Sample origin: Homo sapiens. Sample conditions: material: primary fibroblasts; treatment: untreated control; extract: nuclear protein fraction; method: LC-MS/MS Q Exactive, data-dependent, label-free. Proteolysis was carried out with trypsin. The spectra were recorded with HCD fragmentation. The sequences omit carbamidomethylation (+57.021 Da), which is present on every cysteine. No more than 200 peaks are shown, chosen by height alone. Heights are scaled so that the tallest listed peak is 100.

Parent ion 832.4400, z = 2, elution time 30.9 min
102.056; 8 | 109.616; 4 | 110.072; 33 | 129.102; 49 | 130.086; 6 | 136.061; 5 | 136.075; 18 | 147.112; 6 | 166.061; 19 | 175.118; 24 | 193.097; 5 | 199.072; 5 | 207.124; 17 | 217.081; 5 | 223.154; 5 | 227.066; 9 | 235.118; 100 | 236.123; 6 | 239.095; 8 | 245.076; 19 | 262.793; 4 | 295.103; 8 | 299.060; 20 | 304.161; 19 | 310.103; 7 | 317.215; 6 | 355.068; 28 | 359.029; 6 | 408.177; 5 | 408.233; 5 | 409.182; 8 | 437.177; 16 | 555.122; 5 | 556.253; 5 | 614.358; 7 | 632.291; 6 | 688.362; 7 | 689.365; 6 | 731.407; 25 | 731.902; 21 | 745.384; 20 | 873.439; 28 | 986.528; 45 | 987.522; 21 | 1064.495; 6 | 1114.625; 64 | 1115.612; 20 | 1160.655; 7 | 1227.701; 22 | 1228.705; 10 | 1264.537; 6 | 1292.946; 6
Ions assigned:
y1 +R	175.12
y2 +E	304.16
y5 +QAE	632.29
y6 +L	745.38
y7 +Q	873.44
y8 +L	986.53
y9 +K	1114.63
y10 +I	1227.70
y10 2+	614.36
y12 2+ +PH	731.41
b4	437.18
b10	1160.66
a4	409.18
internal-PH-CO	207.12
internal-PH	235.12
imm. E	102.06
imm. H	110.07
internal-PH M+1	236.12
y12 2+ M+1	731.90
y10 M+1	1228.71
Suggested sequence: SDPHIKLQLQAEER
Conf.: 99%
Modifications: none
Elemental formula: C71H118N22O24
Matched intensity: 59%
Cleavages seen: 10 of 13
Source protein: Fibroblast growth factor 2 (FGF2, P09038)
Location: 189-202
Organism: Homo sapiens
Measured neutral mass: 1662.865 Da
Residues the ladder does not order: S1-D2, P3-H4, A11-E12